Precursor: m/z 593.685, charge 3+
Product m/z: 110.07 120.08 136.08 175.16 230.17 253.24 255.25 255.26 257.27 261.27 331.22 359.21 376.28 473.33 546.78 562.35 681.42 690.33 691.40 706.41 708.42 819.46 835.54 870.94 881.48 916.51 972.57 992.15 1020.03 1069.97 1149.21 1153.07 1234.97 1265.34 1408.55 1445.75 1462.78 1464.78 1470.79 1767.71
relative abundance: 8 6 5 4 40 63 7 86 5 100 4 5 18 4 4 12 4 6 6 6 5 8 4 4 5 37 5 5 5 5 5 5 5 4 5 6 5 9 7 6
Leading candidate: [+229.1629]-EK[+229.1629]FPQEWK[+229.1629] - 99%
PTMs: a TMT 6/10/11-plex tag on the N-terminus, a TMT 6/10/11-plex tag on K2 and a TMT 6/10/11-plex tag on K8 | Explained intensity: 26% | Bonds covered: 6 of 7 | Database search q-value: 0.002 | Measured neutral mass: 1778.033 Da | Order not fixed by the main ion series: K2-F3
Fragment assignments: immonium F 120.08 | tag ion 230.17 | a_1 331.22 | b_1 359.21 | y_1 376.28 | y_2 562.35 | y_3 691.40 | y_4 819.46 | a_3 835.54 | y_5 916.51

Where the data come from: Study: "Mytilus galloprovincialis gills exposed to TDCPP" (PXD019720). Sample source (organism): Mytilus galloprovincialis. Conditions of this sample: run type: fraction series; material: gills; mixed conditions: control, solvent control (acetone) and TDCPP 10 µg/L at 7 and 28 days; extract: high pH reversed-phase peptide fraction; fraction: fraction 6. Proteolytic enzyme: trypsin. Instrument | LTQ Orbitrap Elite.